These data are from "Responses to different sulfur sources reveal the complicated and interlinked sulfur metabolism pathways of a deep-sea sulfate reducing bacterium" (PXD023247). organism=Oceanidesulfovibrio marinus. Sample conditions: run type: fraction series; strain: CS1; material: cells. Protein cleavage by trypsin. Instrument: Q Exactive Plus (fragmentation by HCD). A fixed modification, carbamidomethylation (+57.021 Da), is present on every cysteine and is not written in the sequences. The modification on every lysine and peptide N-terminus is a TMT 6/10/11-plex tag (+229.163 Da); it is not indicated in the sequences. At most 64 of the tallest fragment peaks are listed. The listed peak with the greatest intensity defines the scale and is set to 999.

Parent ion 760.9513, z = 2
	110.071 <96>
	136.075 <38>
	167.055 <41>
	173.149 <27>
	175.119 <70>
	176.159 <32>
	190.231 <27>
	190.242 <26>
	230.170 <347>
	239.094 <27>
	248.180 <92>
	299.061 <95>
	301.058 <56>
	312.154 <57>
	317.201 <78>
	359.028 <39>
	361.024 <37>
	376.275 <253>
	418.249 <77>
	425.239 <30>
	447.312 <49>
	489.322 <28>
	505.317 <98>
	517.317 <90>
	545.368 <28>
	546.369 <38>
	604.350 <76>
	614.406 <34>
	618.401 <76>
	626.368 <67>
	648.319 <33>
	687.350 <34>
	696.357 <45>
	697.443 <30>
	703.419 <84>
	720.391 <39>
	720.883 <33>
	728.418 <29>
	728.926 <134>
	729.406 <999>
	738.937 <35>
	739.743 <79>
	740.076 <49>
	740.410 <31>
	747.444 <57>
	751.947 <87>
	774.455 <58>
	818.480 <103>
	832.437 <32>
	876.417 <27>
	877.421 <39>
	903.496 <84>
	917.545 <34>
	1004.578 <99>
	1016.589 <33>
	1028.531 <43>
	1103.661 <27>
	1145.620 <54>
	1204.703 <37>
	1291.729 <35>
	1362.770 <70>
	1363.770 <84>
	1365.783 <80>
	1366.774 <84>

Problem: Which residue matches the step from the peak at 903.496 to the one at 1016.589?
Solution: The gap is 113.093, which matches leucine or isoleucine (L/I), residue mass 113.084.

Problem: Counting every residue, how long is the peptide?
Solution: Number of residues: 10.

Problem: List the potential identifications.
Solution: {"STVSVAEIEK": "secure"}

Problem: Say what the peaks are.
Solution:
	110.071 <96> [?]
	136.075 <38> [?]
	167.055 <41> [?]
	173.149 <27> [?]
	175.119 <70> [?]
	176.159 <32> [?]
	190.231 <27> [?]
	190.242 <26> [?]
	230.170 <347> [whole tag]
	239.094 <27> [?]
	248.180 <92> [?]
	299.061 <95> [?]
	301.058 <56> [?]
	312.154 <57> [?]
	317.201 <78> [b1]
	359.028 <39> [?]
	361.024 <37> [?]
	376.275 <253> [y1]
	418.249 <77> [b2]
	425.239 <30> [?]
	447.312 <49> [?]
	489.322 <28> [a3]
	505.317 <98> [y2]
	517.317 <90> [b3]
	545.368 <28> [?]
	546.369 <38> [?]
	604.350 <76> [b4]
	614.406 <34> [?]
	618.401 <76> [y3]
	626.368 <67> [?]
	648.319 <33> [?]
	687.350 <34> [?]
	696.357 <45> [?]
	697.443 <30> [?]
	703.419 <84> [b5]
	720.391 <39> [?]
	720.883 <33> [?]
	728.418 <29> [?]
	728.926 <134> [?]
	729.406 <999> [?]
	738.937 <35> [?]
	739.743 <79> [?]
	740.076 <49> [?]
	740.410 <31> [?]
	747.444 <57> [y4]
	751.947 <87> [parent-H2O++]
	774.455 <58> [b6]
	818.480 <103> [y5]
	832.437 <32> [?]
	876.417 <27> [?]
	877.421 <39> [?]
	903.496 <84> [b7]
	917.545 <34> [y6]
	1004.578 <99> [y7]
	1016.589 <33> [b8]
	1028.531 <43> [?]
	1103.661 <27> [?]
	1145.620 <54> [b9]
	1204.703 <37> [y9]
	1291.729 <35> [?]
	1362.770 <70> [?]
	1363.770 <84> [?]
	1365.783 <80> [?]
	1366.774 <84> [?]

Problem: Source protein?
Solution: ATP-dependent Clp protease ATP-binding subunit ClpA (clpA, A0A6P1ZJ79), residues 418 to 427.

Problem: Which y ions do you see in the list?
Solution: y1, y2, y3, y4, y5, y6, y7 and y9.